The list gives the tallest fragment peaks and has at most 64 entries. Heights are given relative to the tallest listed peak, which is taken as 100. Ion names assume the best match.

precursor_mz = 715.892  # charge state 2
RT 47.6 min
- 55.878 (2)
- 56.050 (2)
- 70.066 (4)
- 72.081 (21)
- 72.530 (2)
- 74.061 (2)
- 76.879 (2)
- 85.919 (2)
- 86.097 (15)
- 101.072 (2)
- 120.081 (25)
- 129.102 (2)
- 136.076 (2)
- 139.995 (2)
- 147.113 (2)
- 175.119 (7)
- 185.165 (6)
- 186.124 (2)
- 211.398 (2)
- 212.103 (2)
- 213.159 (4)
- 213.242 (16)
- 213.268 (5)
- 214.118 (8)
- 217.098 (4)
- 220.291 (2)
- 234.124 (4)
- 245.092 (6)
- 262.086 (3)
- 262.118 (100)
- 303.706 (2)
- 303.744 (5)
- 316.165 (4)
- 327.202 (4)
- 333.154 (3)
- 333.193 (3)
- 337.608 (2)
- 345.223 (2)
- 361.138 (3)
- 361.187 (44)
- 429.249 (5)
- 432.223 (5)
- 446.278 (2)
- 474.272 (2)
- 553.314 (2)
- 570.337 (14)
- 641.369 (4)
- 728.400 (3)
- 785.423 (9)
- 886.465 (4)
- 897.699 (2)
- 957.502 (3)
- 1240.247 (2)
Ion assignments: b2 (262.118), b3 (361.187), F immonium (120.081), V immonium (72.081), L/I immonium (86.097), y6 (570.337), y9 (785.423), NV internal (214.118), y1 (175.119), b2-NH3 (245.092), VI-CO internal (185.165), y7 (641.369), NVI internal (327.202), P immonium (70.066), y10 (886.465), a2 (234.124), VI internal (213.159), y8 (728.400), y11 (957.502), a3 (333.193), NV-CO internal (186.124), b4 (474.272), T immonium (74.061), y3 (345.223), a4 (446.278), y6-NH3 (553.314)
Possible sequences: {"FNVIATGSAPGAGLR": 0.99}
Elemental formula: C63H103N19O19 | Explained intensity: 78% | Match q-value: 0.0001 | Source protein: Cell division protein FtsA (ftsA, A0A3F3GYV8) | Protein's organism: Fructobacillus tropaeoli | Residues whose order the peaks leave open: F1-N2, P10-A12, G13-L14

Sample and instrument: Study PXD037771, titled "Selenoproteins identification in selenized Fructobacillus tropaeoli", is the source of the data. The analysed material came from Fructobacillus tropaeoli. Conditions of this sample: strain: CRL 2034; material: cell-free extract; medium: MRSf; time: 24 h growth; extract: size-exclusion chromatography selenium peak fraction, trypsin digest. Digestion was done with trypsin. The spectra come from Q Exactive HF, and fragmentation was by HCD.